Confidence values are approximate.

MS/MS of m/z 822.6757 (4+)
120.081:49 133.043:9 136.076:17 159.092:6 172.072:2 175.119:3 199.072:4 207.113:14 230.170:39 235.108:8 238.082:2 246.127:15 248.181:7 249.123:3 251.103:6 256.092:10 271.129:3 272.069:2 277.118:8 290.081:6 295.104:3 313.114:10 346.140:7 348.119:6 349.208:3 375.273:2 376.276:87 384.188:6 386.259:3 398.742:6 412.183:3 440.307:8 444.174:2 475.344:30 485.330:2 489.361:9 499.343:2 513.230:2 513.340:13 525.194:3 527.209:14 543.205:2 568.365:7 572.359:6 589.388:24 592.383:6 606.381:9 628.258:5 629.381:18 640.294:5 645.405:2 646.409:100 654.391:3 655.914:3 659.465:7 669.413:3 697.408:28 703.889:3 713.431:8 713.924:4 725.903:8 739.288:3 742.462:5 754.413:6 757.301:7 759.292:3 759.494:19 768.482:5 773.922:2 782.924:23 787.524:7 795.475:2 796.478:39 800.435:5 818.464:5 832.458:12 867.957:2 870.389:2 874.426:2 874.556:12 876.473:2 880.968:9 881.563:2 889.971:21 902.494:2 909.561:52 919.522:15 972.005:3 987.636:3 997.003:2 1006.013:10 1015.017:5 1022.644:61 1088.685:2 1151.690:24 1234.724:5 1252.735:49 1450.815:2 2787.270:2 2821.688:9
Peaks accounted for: 120.081 = F immonium, 133.043 = C(cam) immonium, 136.076 = Y immonium, 172.072 = int GN, 207.113 = int SF-28, 230.170 = cleaved tag, 235.108 = int SF, 249.123 = int FE-28, 251.103 = int YS, 272.069 = int EC[+57.0215]-18, 277.118 = int FE, 290.081 = int EC[+57.0215], 376.276 = y1, 440.307 = b2, 475.344 = y2, 568.365 = b3, 572.359 = y3-17, 589.388 = y3, 629.381 = y4-17, 646.409 = y4, 669.413 = a4, 697.408 = b4, 742.462 = y5-17, 759.494 = y5, 768.482 = a5, 796.478 = b5, 881.563 = a6, 902.494 = y6-17, 909.561 = b6, 919.522 = y6, 1022.644 = b7, 1151.690 = b8, 1234.724 = b9-64
Sequences that fit: {"[+229.1629]-PIQEVLIEM[+15.9949]TDGGVDYSFEC[+57.0215]IGNVK[+229.1629]": "90%"}
Mods: a TMT 6/10/11-plex tag on the N-terminus, oxidation on M9, carbamidomethylation on C20 and a TMT 6/10/11-plex tag on K25
Theoretical neutral mass: 3286.6507 Da
Precursor mass error: +7.0 ppm
Intensity explained: 62%
Backbone bonds with an ion: 13 of 24
Protein's organism: Homo sapiens

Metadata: Sample from Homo sapiens. Experimental condition: material: lung tissue; clinical group: never-smoker lung adenocarcinoma without EGFR or ALK alteration; extract: tryptic peptides, high-pH reversed-phase fraction, global proteome; fraction: 14. Digestion enzyme: trypsin. For these measurements the instrument was Q Exactive and fragmentation was done by HCD.